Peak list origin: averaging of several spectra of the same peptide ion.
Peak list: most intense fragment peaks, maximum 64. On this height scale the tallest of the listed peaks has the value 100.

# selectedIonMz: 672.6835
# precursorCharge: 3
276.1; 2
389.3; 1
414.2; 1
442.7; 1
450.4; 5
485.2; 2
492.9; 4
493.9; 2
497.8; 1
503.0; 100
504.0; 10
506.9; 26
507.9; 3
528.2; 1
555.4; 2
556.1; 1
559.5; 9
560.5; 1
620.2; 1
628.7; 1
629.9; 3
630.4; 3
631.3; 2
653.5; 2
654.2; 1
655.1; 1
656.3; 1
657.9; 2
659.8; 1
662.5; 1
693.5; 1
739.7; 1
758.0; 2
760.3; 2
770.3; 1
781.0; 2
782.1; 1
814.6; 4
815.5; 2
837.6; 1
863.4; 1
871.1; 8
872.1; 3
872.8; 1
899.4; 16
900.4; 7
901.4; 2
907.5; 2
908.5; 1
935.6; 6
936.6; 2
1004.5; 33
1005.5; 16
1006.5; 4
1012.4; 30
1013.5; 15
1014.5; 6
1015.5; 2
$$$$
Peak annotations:
| m/z | ion |
|---|---|
| 907.5 | y7 |
| 1004.5 | y8 +P |
| 503.0 | y8^2 |
| 559.5 | y9^2 +I |
| 485.2 | b5 |
| 899.4 | b9 |
| 450.4 | b9^2 |
| 1012.4 | b10 +I |
| 506.9 | b10^2 |
| 555.4 | b11^2 +P |
| 814.6 | b15^2 |
| 871.1 | b16^2 +L |
| 900.4 | b9 isotope |
| 908.5 | y7 isotope |
| 1005.5 | y8 isotope |
| 1013.5 | b10 isotope |
Best candidate: AGPMKADVEIPFEEILEK, probability 0.99
Calculated monoisotopic mass: 2015.0285 Da | Intensity explained: 75% | Backbone bonds with an ion: 6 of 17 | Residues whose order the peaks leave open: A1-K5, A6-E9, F12-I15, E17-K18

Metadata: In terms of species, the sample is from Rattus norvegicus. The technique used to fragment the peptides was CID. The fragment scans are low resolution (about ±0.5 m/z).